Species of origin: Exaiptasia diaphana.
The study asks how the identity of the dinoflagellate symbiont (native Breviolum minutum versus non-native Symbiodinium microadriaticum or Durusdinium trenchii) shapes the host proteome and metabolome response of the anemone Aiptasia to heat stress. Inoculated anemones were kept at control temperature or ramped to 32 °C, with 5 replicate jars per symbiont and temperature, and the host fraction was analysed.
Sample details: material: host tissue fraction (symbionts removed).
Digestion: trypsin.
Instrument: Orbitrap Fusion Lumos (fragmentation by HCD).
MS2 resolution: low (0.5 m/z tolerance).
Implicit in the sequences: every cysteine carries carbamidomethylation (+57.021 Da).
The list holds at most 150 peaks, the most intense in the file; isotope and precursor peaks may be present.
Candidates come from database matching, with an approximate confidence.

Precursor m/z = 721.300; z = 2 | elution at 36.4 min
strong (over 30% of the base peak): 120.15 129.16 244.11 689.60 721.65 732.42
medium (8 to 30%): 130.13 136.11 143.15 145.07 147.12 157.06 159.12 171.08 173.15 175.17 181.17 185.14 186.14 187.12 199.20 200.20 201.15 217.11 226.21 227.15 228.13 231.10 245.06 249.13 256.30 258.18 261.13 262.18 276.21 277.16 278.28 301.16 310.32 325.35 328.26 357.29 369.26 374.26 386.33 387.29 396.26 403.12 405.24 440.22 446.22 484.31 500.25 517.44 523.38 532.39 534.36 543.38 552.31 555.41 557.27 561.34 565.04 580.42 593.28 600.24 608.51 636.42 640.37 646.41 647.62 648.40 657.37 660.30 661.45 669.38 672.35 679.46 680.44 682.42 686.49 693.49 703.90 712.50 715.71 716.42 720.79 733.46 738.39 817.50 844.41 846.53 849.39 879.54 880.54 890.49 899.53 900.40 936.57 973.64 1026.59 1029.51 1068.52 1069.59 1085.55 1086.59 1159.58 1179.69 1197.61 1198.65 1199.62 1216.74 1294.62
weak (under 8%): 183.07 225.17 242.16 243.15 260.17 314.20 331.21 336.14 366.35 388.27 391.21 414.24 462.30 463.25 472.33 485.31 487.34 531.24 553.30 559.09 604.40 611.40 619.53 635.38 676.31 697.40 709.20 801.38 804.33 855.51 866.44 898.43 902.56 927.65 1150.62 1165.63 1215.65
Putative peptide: M(ox)PESDQWFEEK
ID confidence: confident, 99%
Also possible: none in contention
Calculated monoisotopic mass: 1440.5867 Da; Explained intensity: 17%; Bond coverage: 9 of 10; Precursor neutral mass: 1440.585 Da
Peak annotations: 129.16: y1-H2O+; 120.15: immonium F; 1068.52: y8+; 552.31: y4+; 147.12: y1+; 276.21: y2+; 1197.61: y9+; 712.50: precursor-H2O++; 227.15: b2-H2O+; 738.39: y5+; 159.12: immonium W; 1069.59: y8+ isotope; 374.26: b3+; 405.24: y3+; 217.11: a2+; 1294.62: y10+; 849.39: y6-NH3+; 1198.65: y9+ isotope; 866.44: y6+; 553.30: y4+ isotope